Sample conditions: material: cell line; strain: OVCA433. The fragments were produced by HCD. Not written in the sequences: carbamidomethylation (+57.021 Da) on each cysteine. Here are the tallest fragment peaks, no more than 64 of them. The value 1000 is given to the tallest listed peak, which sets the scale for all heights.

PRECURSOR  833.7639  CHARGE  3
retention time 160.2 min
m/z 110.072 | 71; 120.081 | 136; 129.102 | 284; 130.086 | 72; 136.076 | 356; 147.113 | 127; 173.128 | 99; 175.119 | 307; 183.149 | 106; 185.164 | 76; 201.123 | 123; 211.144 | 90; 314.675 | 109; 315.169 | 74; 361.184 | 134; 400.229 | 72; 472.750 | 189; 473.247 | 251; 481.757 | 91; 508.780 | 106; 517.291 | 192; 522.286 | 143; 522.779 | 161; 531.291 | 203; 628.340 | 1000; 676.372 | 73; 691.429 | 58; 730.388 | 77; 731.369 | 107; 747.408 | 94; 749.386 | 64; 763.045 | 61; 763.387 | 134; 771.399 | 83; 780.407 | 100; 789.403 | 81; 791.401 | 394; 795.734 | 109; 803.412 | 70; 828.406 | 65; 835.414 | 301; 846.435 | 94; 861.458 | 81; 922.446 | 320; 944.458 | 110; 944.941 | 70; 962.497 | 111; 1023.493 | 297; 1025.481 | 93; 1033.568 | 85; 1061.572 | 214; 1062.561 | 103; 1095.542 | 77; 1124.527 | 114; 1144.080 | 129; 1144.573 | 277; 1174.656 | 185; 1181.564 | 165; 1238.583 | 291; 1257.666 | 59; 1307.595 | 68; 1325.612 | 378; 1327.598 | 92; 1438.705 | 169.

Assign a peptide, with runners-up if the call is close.
RKDLYANTVLSGGTTMYPGIADR, 99%

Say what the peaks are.
  175.119 y1
  361.184 y3
  531.291 y5
  628.340 y6
  314.675 y6^2
  791.401 y7
  922.446 y8
  1023.493 y9
  1124.527 y10
  1181.564 y11
  1238.583 y12
  1325.612 y13
  1438.705 y14
  400.229 b3
  676.372 b5
  747.408 b6
  861.458 b7
  962.497 b8
  481.757 b8^2
  1061.572 b9
  1174.656 b10
  789.403 b15^2
  1307.595 y13-H2O
  730.388 b6-NH3
  472.750 b8-H2O^2
  473.247 b8-NH3^2
  522.286 b9-H2O^2
  522.779 b9-NH3^2
  780.407 b15-H2O^2
  846.435 b16-NH3^2
  173.128 TV-CO internal
  201.123 TV internal
  315.169 NTV internal
  136.076 Imm-Y

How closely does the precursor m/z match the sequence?
Expected m/z 833.7602; deviation +4.4 ppm.